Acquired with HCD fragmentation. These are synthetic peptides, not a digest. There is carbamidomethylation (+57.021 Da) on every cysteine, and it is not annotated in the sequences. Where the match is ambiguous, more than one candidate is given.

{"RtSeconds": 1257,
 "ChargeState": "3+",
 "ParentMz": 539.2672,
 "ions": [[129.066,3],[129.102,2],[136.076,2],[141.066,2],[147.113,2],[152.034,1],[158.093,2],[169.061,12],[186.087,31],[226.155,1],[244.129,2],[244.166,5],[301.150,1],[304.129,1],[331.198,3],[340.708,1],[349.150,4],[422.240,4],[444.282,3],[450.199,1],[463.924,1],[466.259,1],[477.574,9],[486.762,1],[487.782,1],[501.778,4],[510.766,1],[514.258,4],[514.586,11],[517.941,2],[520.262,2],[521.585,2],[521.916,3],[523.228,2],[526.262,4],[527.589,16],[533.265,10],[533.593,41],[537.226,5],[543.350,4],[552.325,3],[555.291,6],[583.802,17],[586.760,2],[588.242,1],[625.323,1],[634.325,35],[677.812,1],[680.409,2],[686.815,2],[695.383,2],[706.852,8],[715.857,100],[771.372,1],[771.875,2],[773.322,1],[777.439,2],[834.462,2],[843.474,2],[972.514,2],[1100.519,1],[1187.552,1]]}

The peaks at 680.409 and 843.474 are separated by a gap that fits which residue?
The match is tyrosine (Y): gap 163.065, residue mass 163.063.

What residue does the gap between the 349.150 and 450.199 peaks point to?
The residue mass of threonine (T) is 101.048, which matches the gap of 101.049.

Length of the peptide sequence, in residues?
14 amino acid residues.

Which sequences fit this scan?
GQYTGHEYHVLSPK (confidence 0.99)

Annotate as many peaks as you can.
- 147.113: y1
- 244.166: y2
- 331.198: y3
- 444.282: y4
- 543.350: y5
- 680.409: y6
- 340.708: y6^2
- 843.474: y7
- 422.240: y7^2
- 972.514: y8
- 486.762: y8^2
- 555.291: y9^2
- 583.802: y10^2
- 634.325: y11^2
- 715.857: y12^2
- 477.574: y12^3
- 520.262: y13^3
- 186.087: b2
- 349.150: b3
- 450.199: b4
- 773.322: b7
- 537.226: b9^2
- 586.760: b10^2
- 686.815: b12^2
- 129.102: y1-H2O
- 226.155: y2-H2O
- 625.323: y11-H2O^2
- 706.852: y12-H2O^2
- 771.372: y13-NH3^2
- 169.061: b2-NH3
- 677.812: b12-H2O^2
- 158.093: a2
- 533.265: prec-H2O^3
- 533.593: prec-NH3^3
- 136.076: Y immonium
- 771.875: y13-NH3^2 13C